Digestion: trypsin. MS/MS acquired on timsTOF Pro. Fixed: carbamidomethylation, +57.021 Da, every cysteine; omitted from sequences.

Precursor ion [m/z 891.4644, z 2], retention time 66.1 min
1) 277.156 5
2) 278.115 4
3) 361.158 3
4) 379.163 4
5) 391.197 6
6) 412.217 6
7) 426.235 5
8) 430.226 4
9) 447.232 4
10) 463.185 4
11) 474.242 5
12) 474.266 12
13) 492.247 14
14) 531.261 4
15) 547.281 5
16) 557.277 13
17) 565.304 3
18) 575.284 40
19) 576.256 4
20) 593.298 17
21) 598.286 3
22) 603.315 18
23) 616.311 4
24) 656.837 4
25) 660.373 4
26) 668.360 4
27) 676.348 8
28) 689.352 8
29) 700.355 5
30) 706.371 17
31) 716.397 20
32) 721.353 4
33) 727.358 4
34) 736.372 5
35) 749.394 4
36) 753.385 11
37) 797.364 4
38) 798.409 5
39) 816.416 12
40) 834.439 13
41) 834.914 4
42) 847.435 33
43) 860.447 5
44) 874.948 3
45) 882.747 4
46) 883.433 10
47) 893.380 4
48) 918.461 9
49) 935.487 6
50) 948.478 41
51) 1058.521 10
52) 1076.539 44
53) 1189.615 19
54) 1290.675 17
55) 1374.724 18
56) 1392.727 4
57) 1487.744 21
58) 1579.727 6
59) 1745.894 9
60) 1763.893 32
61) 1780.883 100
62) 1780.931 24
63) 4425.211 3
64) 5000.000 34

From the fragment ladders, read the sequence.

Given a precursor m/z of 891.4644 and a charge of 2+, the neutral mass equals 1780.914 Da.

y series (read from the C-terminus; start 19.018, water plus a proton):
y? 474.266: +455.248 = an unread stretch
y? 603.315: +129.049 = E
y? 716.397: +113.082 = L/I
y? 847.435: +131.038 = M
y? 948.478: +101.043 = T
y? 1076.539: +128.061 = Q
y? 1189.615: +113.076 = L/I
y? 1290.675: +101.060 = T
What is left from the last y ion to MH+: 491.25 = an unread stretch

Here is the b series, read from the N-terminus and starting from a proton (1.007):
b2 277.156: +276.149 = a mass that would fit L/I + Y
b3 391.197: +114.041 = N
b4 492.247: +101.050 = T
b5 593.298: +101.051 = T
b6 706.371: +113.073 = L/I
b7 834.439: +128.068 = Q
b8 935.487: +101.048 = T

The steps fix <gap 276.149>NTTLQTMLE<gap 455.248>, where a mass stands for residues that they leave open. Each L may be isoleucine.

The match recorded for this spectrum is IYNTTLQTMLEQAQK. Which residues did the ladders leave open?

- IY: calculated 276.147, observed 276.149
- QAQK: calculated 455.249, observed 455.248
Total: 1780.903 Da calculated, 1780.914 Da from the precursor.

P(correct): 99%
Identified fragments:
b2 277.156
int. YN 278.115
int. YNT 379.163
b3 391.197
int. NTTL 430.226
b4-H2O 474.242
y4 474.266
b4 492.247
b5-H2O 575.284
b5-NH3 576.256
b5 593.298
y5 603.315
b6-NH3 689.352
b6 706.371
y6 716.397
y13++ 753.385
b7-H2O 816.416
b7 834.439
y14++ 834.914
y7 847.435
b8-NH3 918.461
b8 935.487
y8 948.478
y9-H2O 1058.521
y9 1076.539
y10 1189.615
y11 1290.675
y13-H2O 1487.744